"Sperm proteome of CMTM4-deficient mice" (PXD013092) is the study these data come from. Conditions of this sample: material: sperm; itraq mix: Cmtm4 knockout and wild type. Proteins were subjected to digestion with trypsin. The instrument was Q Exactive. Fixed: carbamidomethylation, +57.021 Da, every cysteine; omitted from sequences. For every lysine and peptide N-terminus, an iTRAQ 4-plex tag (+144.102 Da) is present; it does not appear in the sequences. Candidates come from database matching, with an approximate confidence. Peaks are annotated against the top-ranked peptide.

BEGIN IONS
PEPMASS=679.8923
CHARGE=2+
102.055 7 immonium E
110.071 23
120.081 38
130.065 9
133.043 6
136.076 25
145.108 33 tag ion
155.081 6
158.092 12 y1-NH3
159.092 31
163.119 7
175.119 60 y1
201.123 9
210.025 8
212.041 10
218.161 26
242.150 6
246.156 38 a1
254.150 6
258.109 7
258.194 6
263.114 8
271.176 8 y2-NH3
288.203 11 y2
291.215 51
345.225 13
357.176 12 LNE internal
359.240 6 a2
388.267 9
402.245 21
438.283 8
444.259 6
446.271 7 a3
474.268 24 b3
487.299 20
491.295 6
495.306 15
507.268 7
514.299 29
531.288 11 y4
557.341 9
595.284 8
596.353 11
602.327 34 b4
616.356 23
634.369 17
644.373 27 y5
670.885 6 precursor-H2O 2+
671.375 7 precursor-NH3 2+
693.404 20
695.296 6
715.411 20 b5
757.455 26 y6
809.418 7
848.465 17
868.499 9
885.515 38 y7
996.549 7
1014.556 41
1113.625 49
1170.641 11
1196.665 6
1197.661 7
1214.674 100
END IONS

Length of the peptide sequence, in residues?
The peptide is 10 residues long.

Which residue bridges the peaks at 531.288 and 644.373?
The step is 113.085; leucine or isoleucine (L/I) has residue mass 113.084 and matches it.

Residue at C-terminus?
Arginine (R)

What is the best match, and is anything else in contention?
ELSQLLNEIR
Confidence: 98%
Other possibilities: none found

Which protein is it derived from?
Keratin-like protein KRT222 (Krt222, Q8CCX5), residues 2 to 11.